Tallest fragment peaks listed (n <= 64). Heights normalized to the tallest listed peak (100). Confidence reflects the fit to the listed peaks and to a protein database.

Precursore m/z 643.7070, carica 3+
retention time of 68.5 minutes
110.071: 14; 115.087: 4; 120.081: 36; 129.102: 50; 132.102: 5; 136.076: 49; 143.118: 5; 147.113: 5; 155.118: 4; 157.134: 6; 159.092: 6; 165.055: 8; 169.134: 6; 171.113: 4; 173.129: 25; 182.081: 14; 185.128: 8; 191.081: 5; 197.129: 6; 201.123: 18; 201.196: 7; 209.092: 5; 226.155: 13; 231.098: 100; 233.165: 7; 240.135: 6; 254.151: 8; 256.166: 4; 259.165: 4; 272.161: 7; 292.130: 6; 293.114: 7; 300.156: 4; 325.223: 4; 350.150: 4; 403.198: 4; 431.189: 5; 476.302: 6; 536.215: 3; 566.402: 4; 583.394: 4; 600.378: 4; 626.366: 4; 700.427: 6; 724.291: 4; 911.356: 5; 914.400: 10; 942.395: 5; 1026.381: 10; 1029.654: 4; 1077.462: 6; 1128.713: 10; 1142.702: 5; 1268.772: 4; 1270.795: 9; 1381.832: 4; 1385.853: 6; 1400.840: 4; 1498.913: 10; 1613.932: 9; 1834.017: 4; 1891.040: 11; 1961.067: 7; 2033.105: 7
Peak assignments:
y2	231.098
b2	197.129
b3	325.223
b5	566.402
b10	1128.713
b13	1385.853
a2	169.134
int ASL-H2O	254.151
int ASL	272.161
Imm-F	120.081
Proposed sequence: VPKKISFKSLVASLAEPD (confidence 0.90)
Modified residues: none; Chemical formula: C89H149N21O26; Calculated mass: 1928.0983 Da; Cleavages seen: 6 of 17; Protein: Ubiquitin-like modifier-activating enzyme 1 (UBA1, P22314); Protein's organism: Homo sapiens; Stretches of unproven order: V1-P2, K4-I5, S6-L10, V11-S13, L14-E16, P17-D18

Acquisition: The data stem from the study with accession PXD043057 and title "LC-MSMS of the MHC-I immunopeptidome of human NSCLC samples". Species sampled: Homo sapiens. Conditions of this sample: material: lung tumor tissue; clinical group: non-small cell lung carcinoma; extract: MHC class I immunoprecipitation (W6/32), eluted peptides. The peptides were not produced by a protease digestion step. Spectra were acquired on orbitrap.